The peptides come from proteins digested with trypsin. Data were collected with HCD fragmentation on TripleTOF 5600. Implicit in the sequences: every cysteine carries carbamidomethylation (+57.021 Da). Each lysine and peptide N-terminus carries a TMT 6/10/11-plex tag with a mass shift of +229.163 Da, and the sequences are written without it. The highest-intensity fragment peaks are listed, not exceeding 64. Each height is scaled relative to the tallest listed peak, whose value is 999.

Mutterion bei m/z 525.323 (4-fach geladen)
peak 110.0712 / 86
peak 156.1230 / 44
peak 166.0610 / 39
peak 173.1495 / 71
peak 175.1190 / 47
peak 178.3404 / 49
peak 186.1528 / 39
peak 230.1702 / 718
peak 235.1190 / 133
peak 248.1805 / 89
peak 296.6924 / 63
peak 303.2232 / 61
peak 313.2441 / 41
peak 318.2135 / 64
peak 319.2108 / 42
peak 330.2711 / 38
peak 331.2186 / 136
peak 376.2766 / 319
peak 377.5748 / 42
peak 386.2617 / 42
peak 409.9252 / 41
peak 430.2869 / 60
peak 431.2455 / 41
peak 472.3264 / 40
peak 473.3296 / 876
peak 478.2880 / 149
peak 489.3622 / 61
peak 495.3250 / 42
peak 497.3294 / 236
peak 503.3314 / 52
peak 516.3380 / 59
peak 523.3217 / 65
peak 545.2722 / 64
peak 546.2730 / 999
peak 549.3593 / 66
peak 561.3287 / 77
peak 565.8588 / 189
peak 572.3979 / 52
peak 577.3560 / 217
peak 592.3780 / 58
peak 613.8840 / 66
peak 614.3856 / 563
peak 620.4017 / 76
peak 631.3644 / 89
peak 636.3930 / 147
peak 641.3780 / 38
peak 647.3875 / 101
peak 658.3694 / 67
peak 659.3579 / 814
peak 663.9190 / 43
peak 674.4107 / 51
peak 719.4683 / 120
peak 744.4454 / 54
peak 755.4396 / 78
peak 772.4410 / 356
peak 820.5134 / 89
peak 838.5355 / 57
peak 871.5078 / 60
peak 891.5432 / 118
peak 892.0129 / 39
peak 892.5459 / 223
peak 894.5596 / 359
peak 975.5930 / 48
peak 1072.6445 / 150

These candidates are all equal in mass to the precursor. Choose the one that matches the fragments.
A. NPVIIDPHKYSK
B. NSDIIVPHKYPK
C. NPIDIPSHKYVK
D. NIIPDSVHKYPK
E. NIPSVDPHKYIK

B, NSDIIVPHKYPK.

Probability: 99%
Peak identities: b3 (546.2730) | y2 (473.3296) | b4 (659.3579) | whole tag (230.1702) | y6++ (614.3856) | b5 (772.4410) | y1 (376.2766) | y4++ (497.3294) | y5++ (565.8588) | y3 (636.3930) | int PH (235.1190) | a4 (631.3644) | H immonium (110.0712) | int PHKY (755.4396) | b6 (871.5078) | int PHK (592.3780) | a5 (744.4454) | y7++ (663.9190) | y5+++ (377.5748) | int HK (495.3250) | y6+++ (409.9252) | b2 (431.2455)